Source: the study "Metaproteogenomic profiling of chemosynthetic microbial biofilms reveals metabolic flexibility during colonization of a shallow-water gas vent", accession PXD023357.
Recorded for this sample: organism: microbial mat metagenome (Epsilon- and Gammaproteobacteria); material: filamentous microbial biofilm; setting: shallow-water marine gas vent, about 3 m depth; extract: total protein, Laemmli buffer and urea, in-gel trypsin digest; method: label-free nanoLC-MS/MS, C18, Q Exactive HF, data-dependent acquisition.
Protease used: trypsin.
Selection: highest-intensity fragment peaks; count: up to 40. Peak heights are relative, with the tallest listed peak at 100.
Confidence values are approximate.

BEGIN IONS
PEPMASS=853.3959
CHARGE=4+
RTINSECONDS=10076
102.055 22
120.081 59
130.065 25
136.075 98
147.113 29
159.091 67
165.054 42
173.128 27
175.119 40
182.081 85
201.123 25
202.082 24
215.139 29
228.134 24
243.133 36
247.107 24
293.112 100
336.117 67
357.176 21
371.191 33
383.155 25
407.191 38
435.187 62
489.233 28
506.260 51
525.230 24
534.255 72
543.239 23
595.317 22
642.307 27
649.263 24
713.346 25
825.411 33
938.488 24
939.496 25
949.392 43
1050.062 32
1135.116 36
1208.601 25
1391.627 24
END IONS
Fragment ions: {"Y immonium": 136.075, "W immonium": 159.091, "F immonium": 120.081, "y7": 949.392, "int VAAE": 371.191, "y1": 147.113, "b7": 642.307, "b4-18": 383.155, "b8": 713.346, "y11": 1391.627, "b6-18": 525.230, "b6": 543.239, "a1": 102.055}
Proposed sequence: EEAAAAVAAESSTGTWTTVWTDLLTDM(ox)EFYK
Estimated confidence: uncertain